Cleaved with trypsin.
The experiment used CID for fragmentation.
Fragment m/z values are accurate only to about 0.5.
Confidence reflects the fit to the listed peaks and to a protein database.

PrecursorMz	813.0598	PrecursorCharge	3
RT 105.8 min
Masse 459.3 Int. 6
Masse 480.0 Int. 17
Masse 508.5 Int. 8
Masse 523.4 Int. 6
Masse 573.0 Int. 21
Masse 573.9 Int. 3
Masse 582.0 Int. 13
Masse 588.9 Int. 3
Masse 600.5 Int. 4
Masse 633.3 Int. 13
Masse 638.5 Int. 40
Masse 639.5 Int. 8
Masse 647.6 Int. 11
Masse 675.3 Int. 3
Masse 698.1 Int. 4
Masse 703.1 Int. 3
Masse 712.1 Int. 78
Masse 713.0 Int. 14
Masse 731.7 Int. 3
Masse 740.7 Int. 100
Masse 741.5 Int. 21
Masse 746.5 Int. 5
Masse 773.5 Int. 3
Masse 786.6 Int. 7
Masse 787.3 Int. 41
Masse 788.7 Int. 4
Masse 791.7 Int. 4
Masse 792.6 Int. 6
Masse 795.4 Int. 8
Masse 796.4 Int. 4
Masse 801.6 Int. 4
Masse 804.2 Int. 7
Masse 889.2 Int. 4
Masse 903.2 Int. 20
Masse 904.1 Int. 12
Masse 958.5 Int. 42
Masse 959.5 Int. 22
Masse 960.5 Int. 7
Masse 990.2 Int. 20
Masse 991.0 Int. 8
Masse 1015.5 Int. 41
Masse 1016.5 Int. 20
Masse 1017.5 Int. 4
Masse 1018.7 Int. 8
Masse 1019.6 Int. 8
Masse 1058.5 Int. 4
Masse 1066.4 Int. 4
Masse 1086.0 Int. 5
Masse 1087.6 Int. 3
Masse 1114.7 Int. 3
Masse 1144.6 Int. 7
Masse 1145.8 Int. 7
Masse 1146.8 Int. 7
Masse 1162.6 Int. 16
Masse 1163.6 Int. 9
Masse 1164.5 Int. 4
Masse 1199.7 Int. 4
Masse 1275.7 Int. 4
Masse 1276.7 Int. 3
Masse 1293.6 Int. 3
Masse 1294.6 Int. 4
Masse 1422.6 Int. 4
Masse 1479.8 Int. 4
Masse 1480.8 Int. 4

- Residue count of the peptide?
  Length: 22 residues.

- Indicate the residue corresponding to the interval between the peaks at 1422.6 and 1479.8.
  The match is glycine (G): gap 57.2, residue mass 57.0.

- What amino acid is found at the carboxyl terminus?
  K, lysine.

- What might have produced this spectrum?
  {"KLHGDSPYFVMFGPDIC(pam)GPGTK": "fairly confident"}

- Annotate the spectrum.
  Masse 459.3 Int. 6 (y5)
Masse 480.0 Int. 17 (y9++)
Masse 508.5 Int. 8 (?)
Masse 523.4 Int. 6 (?)
Masse 573.0 Int. 21 (b10++ or y11-H2O++)
Masse 573.9 Int. 3 (?)
Masse 582.0 Int. 13 (y11++)
Masse 588.9 Int. 3 (?)
Masse 600.5 Int. 4 (?)
Masse 633.3 Int. 13 (y6)
Masse 638.5 Int. 40 (b11++)
Masse 639.5 Int. 8 (?)
Masse 647.6 Int. 11 (y12++)
Masse 675.3 Int. 3 (?)
Masse 698.1 Int. 4 (?)
Masse 703.1 Int. 3 (?)
Masse 712.1 Int. 78 (b12++)
Masse 713.0 Int. 14 (?)
Masse 731.7 Int. 3 (?)
Masse 740.7 Int. 100 (b13++)
Masse 741.5 Int. 21 (?)
Masse 746.5 Int. 5 (y7)
Masse 773.5 Int. 3 (?)
Masse 786.6 Int. 7 (?)
Masse 787.3 Int. 41 (?)
Masse 788.7 Int. 4 (?)
Masse 791.7 Int. 4 (?)
Masse 792.6 Int. 6 (?)
Masse 795.4 Int. 8 (?)
Masse 796.4 Int. 4 (?)
Masse 801.6 Int. 4 (?)
Masse 804.2 Int. 7 (?)
Masse 889.2 Int. 4 (?)
Masse 903.2 Int. 20 (b16++)
Masse 904.1 Int. 12 (?)
Masse 958.5 Int. 42 (y9)
Masse 959.5 Int. 22 (y9 isotope)
Masse 960.5 Int. 7 (?)
Masse 990.2 Int. 20 (b17++)
Masse 991.0 Int. 8 (?)
Masse 1015.5 Int. 41 (y10)
Masse 1016.5 Int. 20 (y10 isotope)
Masse 1017.5 Int. 4 (?)
Masse 1018.7 Int. 8 (b18++)
Masse 1019.6 Int. 8 (?)
Masse 1058.5 Int. 4 (?)
Masse 1066.4 Int. 4 (?)
Masse 1086.0 Int. 5 (?)
Masse 1087.6 Int. 3 (?)
Masse 1114.7 Int. 3 (?)
Masse 1144.6 Int. 7 (b10)
Masse 1145.8 Int. 7 (?)
Masse 1146.8 Int. 7 (?)
Masse 1162.6 Int. 16 (y11)
Masse 1163.6 Int. 9 (y11 isotope)
Masse 1164.5 Int. 4 (?)
Masse 1199.7 Int. 4 (?)
Masse 1275.7 Int. 4 (b11)
Masse 1276.7 Int. 3 (b11 isotope)
Masse 1293.6 Int. 3 (y12)
Masse 1294.6 Int. 4 (?)
Masse 1422.6 Int. 4 (b12)
Masse 1479.8 Int. 4 (b13)
Masse 1480.8 Int. 4 (b13 isotope)